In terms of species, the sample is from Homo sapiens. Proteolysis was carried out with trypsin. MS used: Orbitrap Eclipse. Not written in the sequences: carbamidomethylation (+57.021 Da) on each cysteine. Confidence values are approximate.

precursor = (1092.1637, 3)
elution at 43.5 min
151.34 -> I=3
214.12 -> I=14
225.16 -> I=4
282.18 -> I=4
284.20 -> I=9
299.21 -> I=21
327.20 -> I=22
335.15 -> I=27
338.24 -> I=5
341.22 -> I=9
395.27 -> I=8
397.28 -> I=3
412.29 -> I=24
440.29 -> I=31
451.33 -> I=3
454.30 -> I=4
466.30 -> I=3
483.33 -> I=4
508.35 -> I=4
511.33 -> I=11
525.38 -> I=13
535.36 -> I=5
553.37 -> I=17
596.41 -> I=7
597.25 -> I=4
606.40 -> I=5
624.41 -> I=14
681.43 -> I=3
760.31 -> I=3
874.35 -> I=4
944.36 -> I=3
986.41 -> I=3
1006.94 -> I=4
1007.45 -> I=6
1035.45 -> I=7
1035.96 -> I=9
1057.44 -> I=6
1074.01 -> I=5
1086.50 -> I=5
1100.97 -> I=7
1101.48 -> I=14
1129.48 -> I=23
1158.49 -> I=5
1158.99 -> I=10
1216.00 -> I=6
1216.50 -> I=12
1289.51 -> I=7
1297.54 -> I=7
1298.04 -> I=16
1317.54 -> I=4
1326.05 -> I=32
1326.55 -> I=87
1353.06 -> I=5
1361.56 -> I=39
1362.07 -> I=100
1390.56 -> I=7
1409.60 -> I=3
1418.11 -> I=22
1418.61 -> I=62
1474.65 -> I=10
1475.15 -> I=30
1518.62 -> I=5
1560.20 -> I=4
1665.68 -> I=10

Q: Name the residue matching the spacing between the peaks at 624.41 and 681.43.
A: The spacing of 57.02 matches glycine (G), whose residue mass is 57.02.

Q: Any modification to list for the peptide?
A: Nope.

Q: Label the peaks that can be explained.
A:
- 214.12: b3
- 284.20: int GLL
- 299.21: a4
- 327.20: b4
- 335.15: y2
- 397.28: int GLLI
- 412.29: a5
- 440.29: b5
- 525.38: a6
- 535.36: b6-H2O
- 553.37: b6
- 596.41: a7
- 597.25: y4
- 606.40: b7-H2O
- 624.41: b7
- 681.43: b8
- 760.31: y5
- 874.35: y6
- 1006.94: y16++
- 1007.45: y16++ 13C
- 1035.45: y17++
- 1035.96: y17++ 13C
- 1086.50: p-NH3+++
- 1100.97: y18++
- 1101.48: y18++ 13C
- 1129.48: y9
- 1158.49: y19++
- 1158.99: y19++ 13C
- 1216.00: y20++
- 1216.50: y20++ 13C
- 1289.51: y10
- 1297.54: y21++
- 1298.04: y21++ 13C
- 1317.54: y22-NH3++
- 1326.05: y22++
- 1326.55: y22++ 13C
- 1353.06: y23-NH3++
- 1361.56: y23++
- 1362.07: y23++ 13C
- 1390.56: y11
- 1409.60: y24-NH3++
- 1418.11: y24++
- 1418.61: y24++ 13C
- 1474.65: y25++
- 1475.15: y25++ 13C
- 1518.62: y12
- 1665.68: y13

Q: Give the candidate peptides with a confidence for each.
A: GVGLLIAGYDDMGPHIFQTCPSANYFDCR - 99%

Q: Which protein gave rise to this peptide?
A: Proteasome subunit alpha type-1 (PSMA1, P25786), residues 129 to 157.

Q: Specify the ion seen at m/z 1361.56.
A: The ion at m/z 1361.56 is y23++, corresponding to the last 23 residues (AGYDDMGPHIFQTCPSANYFDCR), charge 2+.

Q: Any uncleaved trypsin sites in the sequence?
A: Missed cleavages: none.